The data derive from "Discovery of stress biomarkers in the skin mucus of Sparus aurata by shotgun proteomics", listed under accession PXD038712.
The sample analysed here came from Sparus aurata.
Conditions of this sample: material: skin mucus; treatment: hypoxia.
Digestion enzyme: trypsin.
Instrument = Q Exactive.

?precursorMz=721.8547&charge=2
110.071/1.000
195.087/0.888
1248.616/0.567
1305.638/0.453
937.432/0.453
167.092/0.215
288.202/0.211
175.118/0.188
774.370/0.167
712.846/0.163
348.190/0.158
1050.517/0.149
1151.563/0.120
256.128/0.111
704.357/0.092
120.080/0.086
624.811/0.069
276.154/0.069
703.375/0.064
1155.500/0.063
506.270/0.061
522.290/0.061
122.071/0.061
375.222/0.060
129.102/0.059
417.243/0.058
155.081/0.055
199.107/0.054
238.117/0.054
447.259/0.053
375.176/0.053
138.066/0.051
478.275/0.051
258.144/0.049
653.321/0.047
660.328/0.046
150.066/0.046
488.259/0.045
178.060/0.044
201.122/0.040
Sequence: HGPTIYNNEEIR [confident]
Molecular formula: C62H95N19O21
Monoisotopic mass: 1441.6950 Da
Error: -0.1 ppm
Explained intensity: 84%
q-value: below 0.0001
Peak annotations: 175.118 -> y1, 288.202 -> y2, 417.243 -> y3, 660.328 -> y5, 774.370 -> y6, 937.432 -> y7, 1050.517 -> y8, 1151.563 -> y9, 1248.616 -> y10, 624.811 -> y10(2+), 1305.638 -> y11, 653.321 -> y11(2+), 195.087 -> b2, 506.270 -> b5, 1155.500 -> b10, 375.176 -> b4-H2O, 488.259 -> b5-H2O, 167.092 -> a2, 478.275 -> a5, 712.846 -> prec-H2O(2+), 155.081 -> int(GP), 199.107 -> int(PT), 238.117 -> int(GPT-H2O), 256.128 -> int(GPT), 110.071 -> imm. H